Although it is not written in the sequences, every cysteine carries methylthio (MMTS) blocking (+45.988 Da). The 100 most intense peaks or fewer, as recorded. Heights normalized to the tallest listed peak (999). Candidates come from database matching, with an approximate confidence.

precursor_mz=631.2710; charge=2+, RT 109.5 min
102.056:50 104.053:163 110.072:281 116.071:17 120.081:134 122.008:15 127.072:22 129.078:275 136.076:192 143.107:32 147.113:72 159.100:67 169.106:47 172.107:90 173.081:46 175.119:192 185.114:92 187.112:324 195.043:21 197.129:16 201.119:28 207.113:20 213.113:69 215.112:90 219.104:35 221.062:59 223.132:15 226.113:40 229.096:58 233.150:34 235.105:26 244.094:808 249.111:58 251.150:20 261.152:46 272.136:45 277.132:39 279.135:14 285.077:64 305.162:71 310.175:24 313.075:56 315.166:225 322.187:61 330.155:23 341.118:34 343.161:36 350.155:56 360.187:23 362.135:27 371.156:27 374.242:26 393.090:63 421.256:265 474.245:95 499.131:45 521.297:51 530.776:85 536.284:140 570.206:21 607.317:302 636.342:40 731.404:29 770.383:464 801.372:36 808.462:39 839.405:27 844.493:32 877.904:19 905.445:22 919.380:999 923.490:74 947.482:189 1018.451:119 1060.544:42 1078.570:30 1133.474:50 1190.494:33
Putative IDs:
1) AGDVCYADVFR (99%)
PTMs: only the fixed ones | Chemical formula: C54H80N14O17S2 | Precursor error: +0.6 ppm | Share of listed intensity explained: 54% | Cleavages seen: 10 of 10 | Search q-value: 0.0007 | From protein: Serine/arginine-rich splicing factor 1 (SRSF1, Q5ZML3) | Species: Gallus gallus | Observed mass: 1260.527 Da | Termini: one end was not made by the enzyme
Peak annotations: immonium F (120.081); immonium Y (136.076); y1 (175.119); b3 (244.094); y2-NH3 (305.162); a4 (315.166); y2 (322.187); b4 (343.161); y3 (421.256); CYAD internal (499.131); y4 (536.284); y5 (607.317); y6 (770.383); y7 (919.380); y8 (1018.451); y9 (1133.474); y10 (1190.494)

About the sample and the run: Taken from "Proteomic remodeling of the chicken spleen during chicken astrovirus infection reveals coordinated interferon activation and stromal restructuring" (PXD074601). organism=Gallus gallus. Conditions of this sample: strain: specific-pathogen-free White Leghorn; material: spleen; time: 4 days post-infection. The digestion used trypsin. Source instrument: Q Exactive.